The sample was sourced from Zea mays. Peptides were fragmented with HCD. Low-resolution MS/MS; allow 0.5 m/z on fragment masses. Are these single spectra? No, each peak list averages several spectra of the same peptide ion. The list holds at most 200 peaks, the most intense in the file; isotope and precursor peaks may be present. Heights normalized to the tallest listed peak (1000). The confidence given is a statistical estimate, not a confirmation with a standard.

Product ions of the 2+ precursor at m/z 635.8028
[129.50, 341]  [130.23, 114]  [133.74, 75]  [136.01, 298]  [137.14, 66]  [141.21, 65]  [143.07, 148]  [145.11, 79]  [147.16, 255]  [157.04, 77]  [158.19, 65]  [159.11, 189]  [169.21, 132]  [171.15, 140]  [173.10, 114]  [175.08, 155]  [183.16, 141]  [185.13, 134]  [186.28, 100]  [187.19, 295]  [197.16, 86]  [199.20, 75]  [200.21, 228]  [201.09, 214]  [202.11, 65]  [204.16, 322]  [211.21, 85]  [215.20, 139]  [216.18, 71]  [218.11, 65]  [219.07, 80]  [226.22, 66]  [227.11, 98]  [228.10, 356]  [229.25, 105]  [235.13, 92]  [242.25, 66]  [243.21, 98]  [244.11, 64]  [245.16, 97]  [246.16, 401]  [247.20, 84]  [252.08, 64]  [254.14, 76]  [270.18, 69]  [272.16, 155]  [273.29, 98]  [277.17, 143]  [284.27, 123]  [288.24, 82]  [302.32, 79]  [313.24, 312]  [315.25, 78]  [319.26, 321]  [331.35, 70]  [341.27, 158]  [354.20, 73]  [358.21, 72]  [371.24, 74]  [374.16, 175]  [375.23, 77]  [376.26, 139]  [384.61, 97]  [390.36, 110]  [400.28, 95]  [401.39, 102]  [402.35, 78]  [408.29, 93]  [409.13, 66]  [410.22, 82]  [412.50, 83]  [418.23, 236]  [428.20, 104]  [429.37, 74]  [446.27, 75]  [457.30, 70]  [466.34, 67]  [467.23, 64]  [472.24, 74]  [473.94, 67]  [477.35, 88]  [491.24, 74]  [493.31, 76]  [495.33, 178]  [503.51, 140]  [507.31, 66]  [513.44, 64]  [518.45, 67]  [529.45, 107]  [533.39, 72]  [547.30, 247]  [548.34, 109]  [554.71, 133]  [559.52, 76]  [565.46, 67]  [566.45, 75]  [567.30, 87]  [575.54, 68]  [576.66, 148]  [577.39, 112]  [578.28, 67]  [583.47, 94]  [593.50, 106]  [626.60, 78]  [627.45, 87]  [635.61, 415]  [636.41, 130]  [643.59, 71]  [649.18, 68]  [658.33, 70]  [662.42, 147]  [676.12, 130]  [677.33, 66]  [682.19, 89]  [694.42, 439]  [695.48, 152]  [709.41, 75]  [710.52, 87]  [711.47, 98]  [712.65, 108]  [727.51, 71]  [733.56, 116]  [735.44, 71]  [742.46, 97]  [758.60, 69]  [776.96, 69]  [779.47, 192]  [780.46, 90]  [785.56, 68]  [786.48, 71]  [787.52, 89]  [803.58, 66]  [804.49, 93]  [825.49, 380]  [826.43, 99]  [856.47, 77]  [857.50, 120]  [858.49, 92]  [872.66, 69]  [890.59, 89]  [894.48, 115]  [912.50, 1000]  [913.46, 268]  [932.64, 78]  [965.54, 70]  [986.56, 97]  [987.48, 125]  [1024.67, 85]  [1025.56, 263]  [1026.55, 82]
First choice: SGTLSMFEVDGK
Match probability: 0.99
Matched intensity: 32%
Residues whose order the peaks leave open: S1-G2, E8-V9
Annotation:
912.50,y8
694.42,y6
246.16,b3
825.49,y7
228.10,b3-18
204.16,y2
319.26,y3
187.19,y2-17
913.46,y8 iso1
1025.56,y9
147.16,y1
547.30,y5
418.23,y4 or a5
341.27,b4-18
695.48,y6 iso1
894.48,y8-18
577.39,b6
548.34,y5 iso1
428.20,b5-18
826.43,y7 iso1
400.28,y4-18
1026.55,y9 iso1
145.11,b2
446.27,b5
218.11,a3